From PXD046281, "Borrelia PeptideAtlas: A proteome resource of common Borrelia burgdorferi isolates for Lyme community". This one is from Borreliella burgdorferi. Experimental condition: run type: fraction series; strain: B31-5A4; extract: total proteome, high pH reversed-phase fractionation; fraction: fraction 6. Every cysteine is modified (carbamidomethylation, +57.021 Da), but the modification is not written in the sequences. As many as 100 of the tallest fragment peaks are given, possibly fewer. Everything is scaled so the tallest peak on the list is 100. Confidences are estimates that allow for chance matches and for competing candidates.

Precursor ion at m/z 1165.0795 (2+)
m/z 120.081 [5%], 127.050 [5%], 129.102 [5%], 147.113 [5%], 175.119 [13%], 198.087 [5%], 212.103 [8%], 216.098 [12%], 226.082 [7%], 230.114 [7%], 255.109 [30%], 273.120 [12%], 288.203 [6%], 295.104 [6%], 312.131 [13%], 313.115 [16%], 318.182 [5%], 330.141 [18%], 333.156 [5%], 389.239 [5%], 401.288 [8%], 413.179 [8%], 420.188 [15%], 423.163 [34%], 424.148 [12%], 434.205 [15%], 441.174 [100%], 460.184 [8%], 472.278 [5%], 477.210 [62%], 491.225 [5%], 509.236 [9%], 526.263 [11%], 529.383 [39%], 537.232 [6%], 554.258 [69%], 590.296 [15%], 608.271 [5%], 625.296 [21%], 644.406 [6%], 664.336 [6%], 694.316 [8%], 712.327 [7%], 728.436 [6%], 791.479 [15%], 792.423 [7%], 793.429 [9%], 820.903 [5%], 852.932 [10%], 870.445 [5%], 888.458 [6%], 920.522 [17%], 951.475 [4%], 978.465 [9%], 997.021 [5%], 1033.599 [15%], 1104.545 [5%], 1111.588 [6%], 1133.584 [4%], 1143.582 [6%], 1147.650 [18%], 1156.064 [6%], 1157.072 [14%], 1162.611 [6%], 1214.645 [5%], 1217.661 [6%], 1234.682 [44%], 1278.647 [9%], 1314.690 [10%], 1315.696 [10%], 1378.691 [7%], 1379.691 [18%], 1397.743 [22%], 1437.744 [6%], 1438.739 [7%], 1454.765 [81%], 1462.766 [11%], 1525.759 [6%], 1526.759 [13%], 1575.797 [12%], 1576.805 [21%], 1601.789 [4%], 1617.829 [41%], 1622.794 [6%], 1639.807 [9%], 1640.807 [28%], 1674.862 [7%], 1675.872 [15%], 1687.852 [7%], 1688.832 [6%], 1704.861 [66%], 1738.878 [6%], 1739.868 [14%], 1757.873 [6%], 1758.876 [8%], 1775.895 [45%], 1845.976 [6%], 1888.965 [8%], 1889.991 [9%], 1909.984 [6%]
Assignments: y1 +R at 175.12, y2 +I at 288.20, y3 +L at 401.29, y4 +K at 529.38, y5 +D at 644.41, y6 +F at 791.48, y7 +E at 920.52, y8 +L at 1033.60, y9 +N at 1147.65, y10 +S at 1234.68, y11 +Y at 1397.74, y12 +G at 1454.77, y13 +Y at 1617.83, y14 +S at 1704.86, y14^2+ at 852.93, y15 +A at 1775.90, y15^2+ at 888.46, b2 +(pyro)-EN at 226.08, b3 +S at 313.12, b4 +Q at 441.17, b5 +L at 554.26, b6 +A at 625.30, b7 +S at 712.33, y10-NH3 at 1217.66, y12-NH3 at 1437.74, y15-H2O at 1757.87, y15-NH3 at 1758.88, b3-H2O at 295.10, b4-H2O at 423.16, b4-NH3 at 424.15, b5-NH3 at 537.23, b6-NH3 at 608.27, b7-H2O at 694.32, a2 at 198.09, a4 at 413.18, a5 at 526.26, p-H2O^2+ at 1156.06, internal SQ at 216.10, internal NSQ-H2O at 312.13, internal NSQ at 330.14, imm F at 120.08, y12-NH3 13C at 1438.74
Rank 1: (pyro)-ENSQLASYGYSNLEFDKLIR
Confidence in the match: 0.99
Modified residues: cyclisation to pyroglutamate on the N-terminus
Chemical formula: C104H157N27O34
Mass error: +2.5 ppm
Bond coverage: 18 of 19
Precursor neutral mass: 2328.144 Da
Order not shown by the fragments: E1-N2